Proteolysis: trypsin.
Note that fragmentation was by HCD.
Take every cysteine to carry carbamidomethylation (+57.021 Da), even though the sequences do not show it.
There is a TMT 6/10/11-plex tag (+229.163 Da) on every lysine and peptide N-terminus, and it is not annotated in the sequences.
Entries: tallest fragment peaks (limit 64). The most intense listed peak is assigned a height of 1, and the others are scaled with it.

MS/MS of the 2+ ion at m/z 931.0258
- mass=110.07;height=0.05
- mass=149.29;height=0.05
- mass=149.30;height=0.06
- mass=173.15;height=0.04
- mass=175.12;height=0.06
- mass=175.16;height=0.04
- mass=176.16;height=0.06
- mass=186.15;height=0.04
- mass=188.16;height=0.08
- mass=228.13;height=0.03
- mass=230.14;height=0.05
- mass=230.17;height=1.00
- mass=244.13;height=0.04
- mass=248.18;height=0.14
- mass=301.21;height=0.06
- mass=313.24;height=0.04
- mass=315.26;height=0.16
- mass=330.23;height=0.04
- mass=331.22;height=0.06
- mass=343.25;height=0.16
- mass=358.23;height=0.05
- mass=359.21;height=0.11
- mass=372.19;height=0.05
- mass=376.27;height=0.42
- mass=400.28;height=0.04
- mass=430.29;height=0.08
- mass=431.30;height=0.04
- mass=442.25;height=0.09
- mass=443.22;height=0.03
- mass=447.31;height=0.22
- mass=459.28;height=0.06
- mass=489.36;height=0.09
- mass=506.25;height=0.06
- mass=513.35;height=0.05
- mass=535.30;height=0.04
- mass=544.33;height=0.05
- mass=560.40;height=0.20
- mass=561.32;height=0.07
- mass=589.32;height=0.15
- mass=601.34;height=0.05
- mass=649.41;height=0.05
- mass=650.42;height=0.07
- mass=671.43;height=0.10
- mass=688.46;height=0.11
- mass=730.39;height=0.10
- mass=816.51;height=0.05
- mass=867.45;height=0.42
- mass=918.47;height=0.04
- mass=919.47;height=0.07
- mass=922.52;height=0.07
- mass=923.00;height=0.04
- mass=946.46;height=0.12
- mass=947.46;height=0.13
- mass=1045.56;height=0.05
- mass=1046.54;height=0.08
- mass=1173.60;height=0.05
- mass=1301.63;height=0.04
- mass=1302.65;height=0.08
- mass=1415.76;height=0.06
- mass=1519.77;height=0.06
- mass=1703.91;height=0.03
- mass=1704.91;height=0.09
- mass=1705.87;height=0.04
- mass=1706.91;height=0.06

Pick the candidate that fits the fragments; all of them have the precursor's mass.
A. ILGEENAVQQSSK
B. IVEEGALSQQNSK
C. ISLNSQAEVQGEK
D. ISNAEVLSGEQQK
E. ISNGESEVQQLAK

Selected: E, ISNGESEVQQLAK. Match counts for b and y ions: 3 for A, 2 for B, 3 for C, 4 for D and 14 for E.

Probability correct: 99%
Assignments: tag ion (230.17) | a1 (315.26) | b1 (343.25) | y1 (376.27) | b2 (430.29) | y2 (447.31) | b3 (544.33) | y3 (560.40) | b4 (601.34) | y4-NH3 (671.43) | y4 (688.46) | b5 (730.39) | y5 (816.51) | a7 (918.47) | precursor-NH3++ (922.52) | b7 (946.46) | b7 iso1 (947.46) | b8 (1045.56) | b9 (1173.60) | b10 (1301.63)